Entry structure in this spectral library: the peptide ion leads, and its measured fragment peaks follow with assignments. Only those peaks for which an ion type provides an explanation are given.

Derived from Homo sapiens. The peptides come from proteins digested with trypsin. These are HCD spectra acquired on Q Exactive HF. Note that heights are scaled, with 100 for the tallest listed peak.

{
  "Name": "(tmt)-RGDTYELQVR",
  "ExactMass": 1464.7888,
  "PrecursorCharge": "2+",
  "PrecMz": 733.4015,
  "peakList": {"112.087": [10, "R-NH3 immonium"], "136.076": [23, "Y immonium"], "158.092": [26, "y1-NH3"], "175.119": [71, "y1"], "230.170": [100, "whole tag"], "242.150": [7, "internal-LQ"], "257.161": [10, "y2-NH3"], "274.187": [10, "y2"], "386.271": [9, "b1"], "476.240": [30, "b6(2+)"], "515.330": [25, "y4"], "532.783": [14, "b7(2+)"], "541.294": [21, "b3-NH3"], "558.320": [22, "b3"], "596.811": [12, "b8(2+)"], "642.341": [13, "b4-NH3"], "724.889": [32, "precursor-NH3(2+)"], "725.390": [38, "precursor-NH3(2+) isotope"], "805.404": [11, "b5-NH3"], "908.485": [25, "y7"], "923.478": [17, "a6"], "934.445": [25, "b6-NH3"], "951.472": [24, "b6"], "1047.530": [7, "b7-NH3"], "1064.556": [9, "b7"], "1080.532": [21, "y9"], "1164.621": [6, "a8"], "1192.613": [9, "b8"], "1193.619": [11, "b8 isotope"]}
}
Confidence in the match: near certain, 99%

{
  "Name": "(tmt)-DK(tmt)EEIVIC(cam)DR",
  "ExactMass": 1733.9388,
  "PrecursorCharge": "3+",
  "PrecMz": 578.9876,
  "peakList": {"112.087": [13, "R-NH3 immonium"], "133.043": [14, "C(cam) immonium"], "158.092": [17, "y1-NH3"], "175.119": [100, "y1"], "230.170": [51, "whole tag"], "273.119": [6, "y2-NH3"], "276.065": [10, "internal-C(cam)D"], "290.146": [7, "y2"], "345.197": [26, "b1"], "416.252": [18, "b3(2+)"], "433.150": [17, "y3-NH3"], "450.176": [10, "y3"], "480.774": [97, "b4(2+)"], "537.316": [56, "b5(2+)"], "563.261": [19, "y4"], "586.850": [51, "b6(2+)"], "643.390": [8, "b7(2+)"], "662.329": [19, "y5"], "695.882": [22, "y9(2+)"], "775.414": [19, "y6"], "904.455": [13, "y7"], "960.541": [11, "b4"], "1033.497": [8, "y8"], "1073.626": [6, "b5"]}
}
Confidence in the match: near certain, 99%

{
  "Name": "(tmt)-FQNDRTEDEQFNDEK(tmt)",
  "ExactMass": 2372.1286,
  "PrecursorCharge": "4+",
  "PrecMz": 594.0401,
  "peakList": {"120.081": [100, "F immonium"], "217.082": [4, "internal-ED-CO"], "230.077": [3, "internal-ND"], "230.170": [52, "whole tag"], "245.077": [6, "internal-ED"], "262.119": [3, "internal-FN"], "349.244": [3, "a1"], "376.276": [70, "y1"], "377.238": [8, "b1"], "445.738": [7, "b5(2+)"], "487.308": [14, "y2-H2O"], "502.225": [5, "internal-DRTE"], "505.297": [8, "b2"], "505.318": [33, "y2"], "560.783": [10, "b7(2+)"], "602.335": [3, "y3-H2O"], "609.291": [6, "b8-H2O(2+)"], "609.785": [4, "b8-NH3(2+)"], "618.296": [99, "b8(2+)"], "619.339": [4, "b3"], "620.345": [28, "y3"], "682.817": [27, "b9(2+)"], "717.362": [8, "y4-NH3"], "734.365": [12, "b4"], "734.392": [6, "y4"], "746.847": [14, "b10(2+)"], "864.431": [3, "y5-NH3"], "873.442": [4, "b5-NH3"]}
}
Confidence in the match: near certain, 99%

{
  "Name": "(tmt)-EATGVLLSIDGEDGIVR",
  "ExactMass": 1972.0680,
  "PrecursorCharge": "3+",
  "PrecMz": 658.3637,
  "peakList": {"158.093": [4, "y1-NH3"], "171.113": [2, "internal-GI"], "173.056": [2, "internal-DG"], "173.129": [18, "internal-LS-CO"], "175.119": [26, "y1"], "183.113": [3, "internal-LS-H2O"], "187.071": [3, "internal-GE"], "201.123": [7, "internal-LS"], "230.170": [10, "whole tag"], "257.161": [9, "y2-NH3"], "274.187": [6, "y2"], "284.088": [2, "internal-DGE-H2O"], "286.140": [3, "internal-IDG"], "302.098": [3, "internal-DGE"], "331.217": [3, "a1"], "359.120": [2, "internal-GEDG"], "359.212": [11, "b1"], "402.255": [2, "a2"], "427.267": [3, "y4-NH3"], "430.250": [9, "b2"], "444.293": [44, "y4"], "513.288": [2, "b3-H2O"], "531.298": [11, "b3"], "559.320": [9, "y5"], "570.309": [6, "b4-H2O"], "588.319": [73, "b4"], "687.387": [100, "b5"], "745.384": [38, "y7"], "772.476": [5, "a6"], "800.472": [41, "b6"], "842.400": [2, "y8-H2O"], "843.382": [2, "y8-NH3"], "860.411": [26, "y8"], "913.555": [4, "b7"], "973.495": [6, "y9"], "982.577": [9, "b8-H2O"], "1060.527": [11, "y10"], "1173.611": [3, "y11"]}
}
Confidence in the match: near certain, 99%

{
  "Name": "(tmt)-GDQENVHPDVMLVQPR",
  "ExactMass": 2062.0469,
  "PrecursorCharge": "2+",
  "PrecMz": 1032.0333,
  "peakList": {"110.072": [30, "H immonium"], "158.092": [8, "y1-NH3"], "175.119": [19, "y1"], "213.087": [15, "internal-PD"], "226.119": [8, "internal-QP"], "230.170": [41, "whole tag"], "231.116": [8, "internal-VM"], "235.119": [7, "internal-HP"], "255.145": [21, "y2-NH3"], "272.172": [24, "y2"], "287.191": [7, "b1"], "312.155": [25, "internal-PDV"], "344.200": [9, "internal-VML"], "400.230": [8, "y3"], "402.219": [65, "b2"], "443.196": [13, "internal-PDVM"], "499.298": [7, "y4"], "502.282": [10, "a3"], "530.277": [22, "b3"], "556.280": [12, "internal-PDVML"], "611.289": [27, "b9(2+)"], "612.383": [6, "y5"], "631.325": [20, "a4"], "659.320": [32, "b4"], "660.822": [17, "b10(2+)"], "726.343": [15, "b11(2+)"], "743.423": [8, "y6"], "745.367": [22, "a5"], "773.362": [100, "b5"], "842.491": [66, "y7"], "844.436": [43, "a6"], "872.431": [54, "b6"], "957.517": [7, "y8"], "981.495": [14, "a7"], "1009.490": [32, "b7"], "1023.521": [7, "precursor-NH3(2+)"], "1054.571": [60, "y9"], "1191.630": [22, "y10"], "1221.570": [7, "b9"], "1404.742": [6, "y12"], "1405.744": [7, "y12 isotope"]}
}
Confidence in the match: near certain, 99%

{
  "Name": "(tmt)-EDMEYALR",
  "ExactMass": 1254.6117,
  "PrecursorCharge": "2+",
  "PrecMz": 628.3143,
  "peakList": {"112.087": [8, "R-NH3 immonium"], "136.076": [50, "Y immonium"], "157.108": [4, "y1-H2O"], "157.134": [6, "internal-AL-CO"], "158.092": [25, "y1-NH3"], "175.119": [80, "y1"], "185.128": [4, "internal-AL"], "207.113": [4, "internal-YA-CO"], "219.080": [4, "internal-DM-CO"], "230.170": [34, "whole tag"], "235.108": [7, "internal-YA"], "247.074": [5, "internal-DM"], "261.090": [7, "internal-ME"], "271.176": [15, "y2-NH3"], "288.203": [7, "y2"], "331.217": [9, "a1"], "342.213": [7, "y3-NH3"], "346.139": [3, "internal-EYA-H2O"], "359.212": [11, "b1"], "359.240": [4, "y3"], "364.149": [3, "internal-EYA"], "376.117": [10, "internal-DME"], "424.153": [5, "internal-MEY"], "474.240": [53, "b2"], "495.191": [3, "internal-MEYA"], "505.277": [4, "y4-NH3"], "522.303": [26, "y4"], "577.285": [7, "a3"], "605.280": [30, "b3"], "651.345": [5, "y5"], "706.328": [20, "a4"], "734.322": [100, "b4"], "782.386": [41, "y6"], "869.390": [20, "a5"], "880.385": [3, "y7-NH3"], "897.381": [43, "b5"], "940.426": [6, "a6"], "968.423": [23, "b6"]}
}
Confidence in the match: near certain, 99%